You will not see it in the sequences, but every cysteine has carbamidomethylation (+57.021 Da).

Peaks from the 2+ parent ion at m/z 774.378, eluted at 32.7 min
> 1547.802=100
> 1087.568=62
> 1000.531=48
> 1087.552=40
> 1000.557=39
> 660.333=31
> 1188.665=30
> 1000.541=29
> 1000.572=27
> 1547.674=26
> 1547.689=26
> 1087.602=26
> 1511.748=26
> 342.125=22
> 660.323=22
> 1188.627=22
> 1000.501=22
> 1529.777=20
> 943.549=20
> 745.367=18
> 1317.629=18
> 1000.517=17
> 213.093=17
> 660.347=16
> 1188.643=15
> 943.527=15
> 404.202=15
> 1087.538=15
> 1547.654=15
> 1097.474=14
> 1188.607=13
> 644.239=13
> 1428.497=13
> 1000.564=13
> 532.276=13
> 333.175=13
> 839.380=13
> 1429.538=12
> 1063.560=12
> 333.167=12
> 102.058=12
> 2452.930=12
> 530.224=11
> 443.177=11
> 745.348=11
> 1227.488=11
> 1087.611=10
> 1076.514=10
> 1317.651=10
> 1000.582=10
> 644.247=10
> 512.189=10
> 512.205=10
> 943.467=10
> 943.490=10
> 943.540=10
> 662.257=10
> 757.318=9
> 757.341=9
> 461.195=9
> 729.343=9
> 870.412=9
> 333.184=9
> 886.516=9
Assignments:
y3: 333.175
b3-H2O: 342.125
b4-H2O: 443.177
b4: 461.195
y5: 532.276
b7-H2O: 644.247
y6: 660.333
b7: 662.257
b8-H2O: 757.341
b9-H2O: 870.412
y8: 886.516
y9: 943.527
y10: 1000.541
y11: 1087.568
y12: 1188.627
y13: 1317.651
Sequence: ETETSGGILQQAGEK, 0.99

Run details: Taxon: Gossypium hirsutum. Alkaline protein extraction and acid precipitation, then 0.34 M phosphoric acid in 95% ethanol gossypol removal. Filter-based trypsin digestion. Nano-LC C18, 75 min gradient, TripleTOF 6600 data-dependent acquisition, top 30 precursors. Conditions of this sample: material: cottonseed meal protein isolate; treatment: gossypol removal (phosphoric acid in ethanol). Digestion: trypsin. The data come from TripleTOF 6600.